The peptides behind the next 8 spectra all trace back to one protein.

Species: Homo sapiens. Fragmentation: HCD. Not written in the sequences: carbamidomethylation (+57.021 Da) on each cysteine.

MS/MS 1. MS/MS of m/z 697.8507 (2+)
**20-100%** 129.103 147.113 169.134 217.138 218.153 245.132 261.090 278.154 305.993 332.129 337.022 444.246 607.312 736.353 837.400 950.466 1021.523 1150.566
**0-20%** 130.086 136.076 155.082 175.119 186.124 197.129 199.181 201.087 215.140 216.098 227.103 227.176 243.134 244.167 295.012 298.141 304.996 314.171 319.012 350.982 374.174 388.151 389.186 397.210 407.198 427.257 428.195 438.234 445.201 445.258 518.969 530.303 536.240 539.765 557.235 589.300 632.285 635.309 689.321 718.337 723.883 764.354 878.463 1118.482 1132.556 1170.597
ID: LMEALTEYPEAK
Confidence in the match: secure, 99%
Annotated peaks: 129.10 is y1-H2O; 130.09 is y1-NH3; 136.08 is imm(Y); 147.11 is y1; 197.13 is int(LT-H2O); 201.09 is int(EA); 215.14 is int(LT); 217.14 is a2; 218.15 is y2; 227.10 is int(PE); 245.13 is b2; 261.09 is int(ME); 298.14 is int(PEA); 314.17 is int(EAL); 332.13 is int(MEA); 374.17 is b3; 444.25 is y4; 589.30 is y5-H2O; 607.31 is y5; 718.34 is y6-H2O; 736.35 is y6; 837.40 is y7; 1021.52 is y9; 1132.56 is y10-H2O; 1150.57 is y10

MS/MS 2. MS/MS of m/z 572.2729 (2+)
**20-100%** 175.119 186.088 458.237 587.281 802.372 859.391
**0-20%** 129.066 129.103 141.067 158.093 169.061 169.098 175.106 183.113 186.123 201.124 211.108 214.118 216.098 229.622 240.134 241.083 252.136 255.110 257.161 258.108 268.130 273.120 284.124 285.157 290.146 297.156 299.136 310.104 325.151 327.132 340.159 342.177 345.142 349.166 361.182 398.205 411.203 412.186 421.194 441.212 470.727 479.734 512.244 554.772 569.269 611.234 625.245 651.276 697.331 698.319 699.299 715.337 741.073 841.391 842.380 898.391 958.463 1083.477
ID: ANVGSQEPADR
Confidence in the match: secure, 99%
Annotated peaks: 158.09 is a2; 169.06 is b2-NH3; 169.10 is int(PA); 175.12 is y1; 186.09 is b2; 186.12 is int(NV-CO); 214.12 is int(NV); 216.10 is int(SQ); 257.16 is a3; 258.11 is int(QE); 268.13 is b3-NH3; 273.12 is y2-NH3; 284.12 is int(PAD); 285.16 is b3; 290.15 is y2; 325.15 is b4-NH3; 327.13 is int(SQE-H2O); 342.18 is b4; 345.14 is int(SQE); 349.17 is y6-H2O++; 361.18 is y3; 411.20 is b5-H2O; 412.19 is b5-NH3; 421.19 is y8-H2O++; 441.21 is y4-NH3; 458.24 is y4; 470.73 is y9-H2O++; 479.73 is y9++; 569.27 is y5-H2O; 587.28 is y5; 697.33 is y6-H2O; 698.32 is y6-NH3; 715.34 is y6; 802.37 is y7; 859.39 is y8; 958.46 is y9

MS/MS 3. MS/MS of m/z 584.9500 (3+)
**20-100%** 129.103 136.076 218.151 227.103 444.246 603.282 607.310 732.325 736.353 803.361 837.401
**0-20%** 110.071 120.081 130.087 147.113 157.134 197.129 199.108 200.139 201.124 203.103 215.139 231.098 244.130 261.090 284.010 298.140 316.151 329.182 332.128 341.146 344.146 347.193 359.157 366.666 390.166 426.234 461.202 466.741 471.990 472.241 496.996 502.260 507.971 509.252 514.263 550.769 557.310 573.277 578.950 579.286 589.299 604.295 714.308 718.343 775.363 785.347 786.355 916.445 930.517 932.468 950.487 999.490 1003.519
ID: KDDLMEALTEYPEAK
Confidence in the match: secure, 99%
Annotated peaks: 129.10 is y1-H2O; 130.09 is y1-NH3; 136.08 is imm(Y); 147.11 is y1; 197.13 is int(LT-H2O); 200.14 is y2-H2O; 201.12 is y2-NH3; 203.10 is int(TE-CO); 215.14 is int(LT); 218.15 is y2; 227.10 is b2-NH3; 231.10 is int(TE); 244.13 is b2; 261.09 is int(ME); 298.14 is int(PEA); 329.18 is y3-H2O; 332.13 is int(MEA); 341.15 is b3-H2O; 344.15 is int(DDL); 347.19 is y3; 359.16 is b3; 366.67 is b6++; 390.17 is int(EYP); 426.23 is y4-H2O; 444.25 is y4; 461.20 is int(YPEA); 466.74 is y8-H2O++; 472.24 is b4; 502.26 is y9-H2O++; 509.25 is b9++; 578.95 is precursor-H2O+++; 579.29 is precursor-H2O+++ M+1; 589.30 is y5-H2O; 603.28 is b5; 607.31 is y5; 714.31 is b6-H2O; 718.34 is y6-H2O; 732.33 is b6; 736.35 is y6; 775.36 is a7; 785.35 is b7-H2O; 786.36 is b7-H2O M+1; 803.36 is b7; 837.40 is y7; 916.45 is b8; 932.47 is y8-H2O; 950.49 is y8; 999.49 is b9-H2O; 1003.52 is y9-H2O

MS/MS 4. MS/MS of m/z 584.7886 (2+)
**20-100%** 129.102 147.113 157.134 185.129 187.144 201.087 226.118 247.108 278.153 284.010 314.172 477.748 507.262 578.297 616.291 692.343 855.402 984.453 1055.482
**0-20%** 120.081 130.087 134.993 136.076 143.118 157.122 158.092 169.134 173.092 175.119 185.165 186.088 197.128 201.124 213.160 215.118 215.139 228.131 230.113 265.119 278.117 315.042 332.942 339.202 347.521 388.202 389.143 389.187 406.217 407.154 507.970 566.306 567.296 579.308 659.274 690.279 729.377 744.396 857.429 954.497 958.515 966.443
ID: LAEYNATQMK
Confidence in the match: secure, 99%
Annotated peaks: 129.10 is y1-H2O; 130.09 is y1-NH3; 136.08 is imm(Y); 147.11 is y1; 157.13 is a2; 158.09 is int(NA-CO); 173.09 is int(AT); 185.13 is b2; 186.09 is int(NA); 201.09 is int(AE); 230.11 is int(TQ); 278.15 is y2; 314.17 is b3; 388.20 is y3-H2O; 389.14 is int(EYN-H2O); 389.19 is y3-NH3; 406.22 is y3; 407.15 is int(EYN); 507.26 is y4; 578.30 is y5; 692.34 is y6; 855.40 is y7; 966.44 is y8-H2O; 984.45 is y8; 1055.48 is y9

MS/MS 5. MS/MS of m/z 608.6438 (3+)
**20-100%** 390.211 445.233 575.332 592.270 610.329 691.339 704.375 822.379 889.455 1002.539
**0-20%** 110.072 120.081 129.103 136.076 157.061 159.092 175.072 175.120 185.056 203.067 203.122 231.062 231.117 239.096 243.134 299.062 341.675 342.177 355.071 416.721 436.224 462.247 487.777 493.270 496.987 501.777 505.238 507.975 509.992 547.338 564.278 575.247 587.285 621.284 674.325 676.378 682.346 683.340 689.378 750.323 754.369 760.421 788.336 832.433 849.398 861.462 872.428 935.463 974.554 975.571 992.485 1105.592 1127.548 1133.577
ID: RTGFLEQGLMVSDTNR
Confidence in the match: secure, 99%
Annotated peaks: 120.08 is imm(F); 175.07 is int(SD-CO); 175.12 is y1; 185.06 is int(SD-H2O); 203.07 is int(SD); 203.12 is int(MV-CO); 231.12 is int(MV); 243.13 is int(LE); 390.21 is y3; 416.72 is b7++; 436.22 is b8-H2O++; 445.23 is b8++; 462.25 is b4; 501.78 is b9++; 505.24 is y4; 547.34 is a5; 575.25 is y5-NH3; 575.33 is b5; 592.27 is y5; 676.38 is a6; 691.34 is y6; 704.38 is b6; 822.38 is y7; 832.43 is b7; 861.46 is a8; 872.43 is b8-NH3; 889.46 is b8; 935.46 is y8; 992.49 is y9; 1002.54 is b9; 1105.59 is a10; 1133.58 is b10

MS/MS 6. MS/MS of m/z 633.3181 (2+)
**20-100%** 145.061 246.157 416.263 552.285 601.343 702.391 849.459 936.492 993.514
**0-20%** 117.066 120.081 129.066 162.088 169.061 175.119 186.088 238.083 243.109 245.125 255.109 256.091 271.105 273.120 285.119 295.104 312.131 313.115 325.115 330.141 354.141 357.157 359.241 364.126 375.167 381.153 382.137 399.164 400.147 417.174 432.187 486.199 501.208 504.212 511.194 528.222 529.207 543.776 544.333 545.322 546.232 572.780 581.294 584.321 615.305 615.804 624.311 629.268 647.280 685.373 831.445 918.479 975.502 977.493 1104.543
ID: SGQGSFTGQGIAR
Confidence in the match: secure, 99%
Annotated peaks: 117.07 is a2; 120.08 is imm(F); 145.06 is b2; 175.12 is y1; 186.09 is int(GQ); 243.11 is int(GQG); 245.13 is a3; 246.16 is y2; 255.11 is b3-H2O; 256.09 is b3-NH3; 273.12 is b3; 312.13 is b4-H2O; 313.12 is b4-NH3; 330.14 is b4; 359.24 is y3; 399.16 is b5-H2O; 400.15 is b5-NH3; 416.26 is y4; 417.17 is b5; 546.23 is b6-H2O; 552.29 is y11-H2O++; 584.32 is y6-NH3; 601.34 is y6; 624.31 is precursor-H2O++; 647.28 is b7-H2O; 702.39 is y7; 831.45 is y8-H2O; 849.46 is y8; 918.48 is y9-H2O; 936.49 is y9; 975.50 is y10-H2O; 993.51 is y10; 1104.54 is y11-NH3

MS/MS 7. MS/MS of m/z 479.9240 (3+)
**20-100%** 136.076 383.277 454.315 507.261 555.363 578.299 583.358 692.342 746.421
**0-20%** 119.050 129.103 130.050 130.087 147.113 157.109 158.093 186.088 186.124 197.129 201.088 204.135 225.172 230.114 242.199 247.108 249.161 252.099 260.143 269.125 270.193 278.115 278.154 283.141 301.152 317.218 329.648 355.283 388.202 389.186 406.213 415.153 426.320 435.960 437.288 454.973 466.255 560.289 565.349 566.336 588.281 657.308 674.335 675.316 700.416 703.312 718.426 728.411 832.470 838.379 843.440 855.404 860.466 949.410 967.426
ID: RLLAEYNATQMK
Confidence in the match: secure, 99%
Annotated peaks: 129.10 is y1-H2O; 130.09 is y1-NH3; 136.08 is imm(Y); 147.11 is y1; 158.09 is int(NA-CO); 186.09 is int(NA); 201.09 is int(AE); 230.11 is int(TQ); 242.20 is a2; 260.14 is y2-H2O; 270.19 is b2; 278.12 is int(YN); 278.15 is y2; 283.14 is int(ATQ-H2O); 301.15 is int(ATQ); 355.28 is a3; 383.28 is b3; 388.20 is y3-H2O; 389.19 is y3-NH3; 406.21 is y3; 426.32 is a4; 437.29 is b4-NH3; 454.32 is b4; 466.26 is b8++; 507.26 is y4; 555.36 is a5; 560.29 is y5-H2O; 565.35 is b5-H2O; 566.34 is b5-NH3; 578.30 is y5; 583.36 is b5; 674.34 is y6-H2O; 675.32 is y6-NH3; 692.34 is y6; 718.43 is a6; 728.41 is b6-H2O; 746.42 is b6; 832.47 is a7; 838.38 is y7-NH3; 843.44 is b7-NH3; 855.40 is y7; 860.47 is b7; 967.43 is y8-NH3

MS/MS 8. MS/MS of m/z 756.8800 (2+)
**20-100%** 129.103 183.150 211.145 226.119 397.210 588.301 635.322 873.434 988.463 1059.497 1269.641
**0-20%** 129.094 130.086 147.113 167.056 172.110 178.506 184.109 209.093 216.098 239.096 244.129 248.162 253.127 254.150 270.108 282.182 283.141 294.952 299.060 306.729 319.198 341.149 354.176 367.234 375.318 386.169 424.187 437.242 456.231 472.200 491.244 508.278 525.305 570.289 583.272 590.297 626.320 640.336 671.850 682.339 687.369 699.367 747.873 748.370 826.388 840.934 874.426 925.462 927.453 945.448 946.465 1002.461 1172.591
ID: DKPLADGEVPGDATK
Confidence in the match: secure, 99%
Annotated peaks: 129.10 is y1-H2O; 130.09 is y1-NH3; 147.11 is y1; 183.15 is int(PL-CO); 211.15 is int(PL); 226.12 is b2-H2O; 244.13 is b2; 248.16 is y2; 254.15 is int(VPG); 270.11 is int(PGD); 282.18 is int(PLA); 319.20 is y3; 341.15 is int(PGDA); 397.21 is int(PLAD); 437.24 is b4-NH3; 491.24 is y5; 508.28 is b5-NH3; 525.31 is b5; 570.29 is y6-H2O; 583.27 is int(PLADGE); 588.30 is y6; 626.32 is y13-H2O++; 635.32 is y13++; 640.34 is b6; 687.37 is y7; 699.37 is y14++; 747.87 is precursor-H2O++; 748.37 is precursor-NH3++; 826.39 is b8; 873.43 is y9; 925.46 is b9; 988.46 is y10; 1059.50 is y11; 1172.59 is y12; 1269.64 is y13

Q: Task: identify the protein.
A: Cyclic nucleotide-gated channel alpha-3 (CNGA3, Q16281).

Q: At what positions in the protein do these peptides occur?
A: SGQGSFTGQGIAR (60-72), ANVGSQEPADR (119-129), RTGFLEQGLMVSDTNR (223-238), KDDLMEALTEYPEAK (581-595), LMEALTEYPEAK (584-595), RLLAEYNATQMK (646-657), LAEYNATQMK (648-657), DKPLADGEVPGDATK (674-688).

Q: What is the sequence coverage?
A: 82 of 694 residues covered (12%).